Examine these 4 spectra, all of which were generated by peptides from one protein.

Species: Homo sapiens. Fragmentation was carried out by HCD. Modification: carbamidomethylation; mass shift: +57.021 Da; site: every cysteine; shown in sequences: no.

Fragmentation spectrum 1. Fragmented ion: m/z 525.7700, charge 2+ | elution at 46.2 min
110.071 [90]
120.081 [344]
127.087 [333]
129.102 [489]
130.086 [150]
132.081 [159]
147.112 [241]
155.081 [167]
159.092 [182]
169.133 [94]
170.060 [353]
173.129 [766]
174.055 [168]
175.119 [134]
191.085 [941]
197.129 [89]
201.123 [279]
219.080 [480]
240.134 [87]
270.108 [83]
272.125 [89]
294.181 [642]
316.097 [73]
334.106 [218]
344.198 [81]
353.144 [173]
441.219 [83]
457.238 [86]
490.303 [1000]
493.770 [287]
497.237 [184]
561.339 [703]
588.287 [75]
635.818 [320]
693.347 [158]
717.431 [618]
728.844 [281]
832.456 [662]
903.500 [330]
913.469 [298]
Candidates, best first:
  M[Oxidation]ADGVAPVFK, probability 0.99
Peak labels:
| m/z | ion |
|---|---|
| 120.081 | imm F |
| 129.102 | y1-H2O |
| 130.086 | y1-NH3 |
| 147.112 | y1 |
| 155.081 | b2-CH4SO |
| 169.133 | internal-PV-CO |
| 191.085 | a2 |
| 197.129 | internal-PV |
| 219.080 | b2 |
| 270.108 | b3-CH4SO |
| 272.125 | internal-DGV |
| 294.181 | y2 |
| 316.097 | b3-H2O |
| 334.106 | b3 |
| 344.198 | internal-PVF |
| 490.303 | y4 |
| 493.770 | prec-CH4SO^2 |
| 497.237 | b6-CH4SO |
| 561.339 | y5 |
| 717.431 | y7 |
| 832.456 | y8 |
| 903.500 | y9 |

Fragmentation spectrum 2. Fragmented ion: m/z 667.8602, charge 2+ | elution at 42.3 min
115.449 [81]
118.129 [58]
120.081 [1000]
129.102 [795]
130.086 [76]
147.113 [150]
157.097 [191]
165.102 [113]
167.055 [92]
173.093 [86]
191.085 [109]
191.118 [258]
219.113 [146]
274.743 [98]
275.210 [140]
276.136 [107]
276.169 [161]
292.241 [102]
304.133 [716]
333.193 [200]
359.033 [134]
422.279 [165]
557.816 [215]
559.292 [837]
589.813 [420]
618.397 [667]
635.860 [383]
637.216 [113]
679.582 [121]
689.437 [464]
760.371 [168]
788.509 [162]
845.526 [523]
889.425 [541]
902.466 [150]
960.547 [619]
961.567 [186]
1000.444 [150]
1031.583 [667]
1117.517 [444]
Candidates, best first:
  GVM[Oxidation]ADGVAPVFKK, probability 0.99
Peak labels:
| m/z | ion |
|---|---|
| 120.081 | imm F |
| 129.102 | a2 |
| 130.086 | y1-NH3 |
| 147.113 | y1 |
| 157.097 | b2 |
| 275.210 | y2 |
| 276.136 | a3 |
| 276.169 | internal-FK |
| 304.133 | b3 |
| 422.279 | y3 |
| 557.816 | y11-CH4SO^2 |
| 589.813 | y11^2 |
| 618.397 | y5 |
| 635.860 | prec-CH4SO^2 |
| 689.437 | y6 |
| 788.509 | y7 |
| 845.526 | y8 |
| 960.547 | y9 |
| 1031.583 | y10 |

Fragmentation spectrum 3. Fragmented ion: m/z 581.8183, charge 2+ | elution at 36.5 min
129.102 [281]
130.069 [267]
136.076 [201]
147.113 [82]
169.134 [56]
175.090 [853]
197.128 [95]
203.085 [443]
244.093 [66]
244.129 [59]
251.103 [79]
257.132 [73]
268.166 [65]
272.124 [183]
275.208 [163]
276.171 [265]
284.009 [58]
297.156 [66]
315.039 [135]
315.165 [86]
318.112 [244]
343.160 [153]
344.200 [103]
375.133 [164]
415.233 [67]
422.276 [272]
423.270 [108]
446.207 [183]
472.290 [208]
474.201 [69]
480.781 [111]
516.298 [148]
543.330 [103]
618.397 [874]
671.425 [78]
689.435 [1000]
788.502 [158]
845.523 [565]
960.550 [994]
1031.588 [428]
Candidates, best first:
  MADGVAPVFKK, probability 0.99
Peak labels:
| m/z | ion |
|---|---|
| 129.102 | y1-H2O |
| 147.113 | y1 |
| 169.134 | internal-PV-CO |
| 175.090 | a2 |
| 197.128 | internal-PV |
| 203.085 | b2 |
| 244.093 | internal-ADG |
| 268.166 | internal-VAP |
| 272.124 | internal-DGV |
| 275.208 | y2 |
| 276.171 | internal-FK |
| 318.112 | b3 |
| 343.160 | internal-ADGV |
| 344.200 | internal-PVF |
| 375.133 | b4 |
| 415.233 | internal-APVF |
| 422.276 | y3 |
| 423.270 | y8^2 |
| 446.207 | a5 |
| 472.290 | internal-PVFK |
| 474.201 | b5 |
| 480.781 | y9^2 |
| 516.298 | y10^2 |
| 618.397 | y5 |
| 689.435 | y6 |
| 788.502 | y7 |
| 845.523 | y8 |
| 960.550 | y9 |
| 1031.588 | y10 |

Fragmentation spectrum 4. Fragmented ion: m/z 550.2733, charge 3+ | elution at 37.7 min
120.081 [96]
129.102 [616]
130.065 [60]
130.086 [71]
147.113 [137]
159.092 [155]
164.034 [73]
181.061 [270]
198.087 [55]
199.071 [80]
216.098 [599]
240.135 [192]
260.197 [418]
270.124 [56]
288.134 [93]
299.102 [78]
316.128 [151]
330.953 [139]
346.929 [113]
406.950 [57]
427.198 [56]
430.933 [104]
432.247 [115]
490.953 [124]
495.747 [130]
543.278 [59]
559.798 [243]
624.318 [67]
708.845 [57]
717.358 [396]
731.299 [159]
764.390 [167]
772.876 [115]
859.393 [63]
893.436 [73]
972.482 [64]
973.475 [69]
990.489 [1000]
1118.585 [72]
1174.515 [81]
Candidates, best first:
  SQWEKPEGFQGDLK, probability 0.99
Peak labels:
| m/z | ion |
|---|---|
| 120.081 | imm F |
| 129.102 | y1-H2O |
| 130.086 | y1-NH3 |
| 147.113 | y1 |
| 159.092 | imm W |
| 198.087 | b2-H2O |
| 199.071 | b2-NH3 |
| 216.098 | b2 |
| 260.197 | y2 |
| 288.134 | internal-WE-CO |
| 316.128 | internal-WE |
| 432.247 | y4 |
| 495.747 | y9^2 |
| 543.278 | y5-NH3 |
| 559.798 | y10^2 |
| 624.318 | y11^2 |
| 708.845 | y12-NH3^2 |
| 717.358 | y12^2 |
| 764.390 | y7 |
| 772.876 | y13-NH3^2 |
| 893.436 | y8 |
| 972.482 | y9-H2O |
| 990.489 | y9 |
| 1118.585 | y10 |

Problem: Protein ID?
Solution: WW domain-binding protein 4 (WBP4, O75554).

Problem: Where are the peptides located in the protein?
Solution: SQWEKPEGFQGDLK (148-161), GVMADGVAPVFKK (346-358), MADGVAPVFK (348-357), MADGVAPVFKK (348-358).

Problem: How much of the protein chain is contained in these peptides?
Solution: Coverage 7% (27/376 residues).